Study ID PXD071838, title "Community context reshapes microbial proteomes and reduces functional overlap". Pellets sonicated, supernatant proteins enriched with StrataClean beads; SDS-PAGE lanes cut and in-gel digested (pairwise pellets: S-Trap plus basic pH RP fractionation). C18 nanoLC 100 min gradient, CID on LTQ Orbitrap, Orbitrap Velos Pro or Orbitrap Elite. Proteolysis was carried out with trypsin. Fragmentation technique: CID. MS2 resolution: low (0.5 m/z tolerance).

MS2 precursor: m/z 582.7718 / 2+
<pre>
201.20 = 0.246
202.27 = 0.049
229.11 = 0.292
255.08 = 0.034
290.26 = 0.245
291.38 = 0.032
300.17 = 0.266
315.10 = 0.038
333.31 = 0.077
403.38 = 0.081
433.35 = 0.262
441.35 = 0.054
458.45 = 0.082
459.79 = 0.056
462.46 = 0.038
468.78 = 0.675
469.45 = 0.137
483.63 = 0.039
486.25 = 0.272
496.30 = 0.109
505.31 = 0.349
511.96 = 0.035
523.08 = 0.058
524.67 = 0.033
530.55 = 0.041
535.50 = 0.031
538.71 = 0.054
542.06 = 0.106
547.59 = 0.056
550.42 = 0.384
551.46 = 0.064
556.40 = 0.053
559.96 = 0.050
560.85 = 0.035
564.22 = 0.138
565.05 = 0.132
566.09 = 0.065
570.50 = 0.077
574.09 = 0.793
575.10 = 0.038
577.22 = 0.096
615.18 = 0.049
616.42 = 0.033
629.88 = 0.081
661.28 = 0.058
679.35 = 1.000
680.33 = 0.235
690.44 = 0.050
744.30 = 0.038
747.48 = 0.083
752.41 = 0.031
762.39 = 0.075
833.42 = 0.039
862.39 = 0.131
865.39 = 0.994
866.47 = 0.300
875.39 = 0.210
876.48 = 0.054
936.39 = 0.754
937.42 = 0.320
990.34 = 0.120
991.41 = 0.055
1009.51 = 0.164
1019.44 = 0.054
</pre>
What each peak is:
201.20	a2
229.11	b2
290.26	y2
300.17	b3
403.38	y3
433.35	y6++
468.78	y7++
486.25	b4
550.42	y4
551.46	y4 M+1
574.09	prec-H2O++
615.18	b5
661.28	y5-H2O
679.35	y5
680.33	y5 M+1
744.30	b6-H2O
762.39	b6
865.39	y6
866.47	y6 M+1
875.39	b7
876.48	b7 M+1
936.39	y7
937.42	y7 M+1
990.34	b8
991.41	b8 M+1
Match: DLAWEM[+15.9949]LDR
Probability correct: 99%
Mods: oxidation on M6; Elemental formula: C50H77N13O17S; Error: +0.8 ppm; Explained intensity: 73%; Backbone bonds with an ion: 7 of 8; From protein: Cellobiose phosphorylase (SAMN02745229_03501, A0A1M6DC32); Protein's organism: Butyrivibrio fibrisolvens; Neutral mass: 1163.529 Da